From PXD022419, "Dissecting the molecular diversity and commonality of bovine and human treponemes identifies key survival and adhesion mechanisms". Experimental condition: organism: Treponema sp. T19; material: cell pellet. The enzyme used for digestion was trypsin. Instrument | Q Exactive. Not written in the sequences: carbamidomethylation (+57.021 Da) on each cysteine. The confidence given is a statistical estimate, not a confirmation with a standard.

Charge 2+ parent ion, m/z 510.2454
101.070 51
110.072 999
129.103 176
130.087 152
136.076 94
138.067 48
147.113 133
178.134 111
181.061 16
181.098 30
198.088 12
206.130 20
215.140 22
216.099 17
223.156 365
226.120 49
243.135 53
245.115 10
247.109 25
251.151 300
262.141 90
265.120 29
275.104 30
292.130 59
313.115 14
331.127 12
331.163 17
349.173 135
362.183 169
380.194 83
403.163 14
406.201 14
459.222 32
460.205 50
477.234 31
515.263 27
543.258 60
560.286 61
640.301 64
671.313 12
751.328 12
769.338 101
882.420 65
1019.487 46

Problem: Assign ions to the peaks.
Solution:
- immonium Q, 101.070
- immonium H, 110.072
- y(1)-H2O+, 129.103
- y(1)-NH3+, 130.087
- immonium Y, 136.076
- y(1)+, 147.113
- QS-H2O internal, 198.088
- LE-CO internal, 215.140
- QS internal, 216.099
- a(2)+, 223.156
- LE internal, 243.135
- y(2)-NH3+, 245.115
- b(2)+, 251.151
- y(2)+, 262.141
- YQ internal, 292.130
- QSD-H2O internal, 313.115
- QSD internal, 331.127
- y(3)-H2O+, 331.163
- y(3)+, 349.173
- b(3)-H2O+, 362.183
- b(3)+, 380.194
- LEY internal, 406.201
- y(4)-H2O+, 459.222
- y(4)-NH3+, 460.205
- y(4)+, 477.234
- a(4)+, 515.263
- b(4)+, 543.258
- y(5)+, 640.301
- b(5)+, 671.313
- y(6)-H2O+, 751.328
- y(6)+, 769.338
- y(7)+, 882.420
- precursor+, 1019.487

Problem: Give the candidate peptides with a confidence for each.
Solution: HLEYQSDK [firm, 99%]

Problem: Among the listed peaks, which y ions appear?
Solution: y1, y2, y3, y4, y5, y6 and y7.

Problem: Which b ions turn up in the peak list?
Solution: b2, b3, b4 and b5.

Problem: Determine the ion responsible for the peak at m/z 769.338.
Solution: m/z 769.338 corresponds to y(6)+, i.e. the last 6 residues (EYQSDK), charge 1+.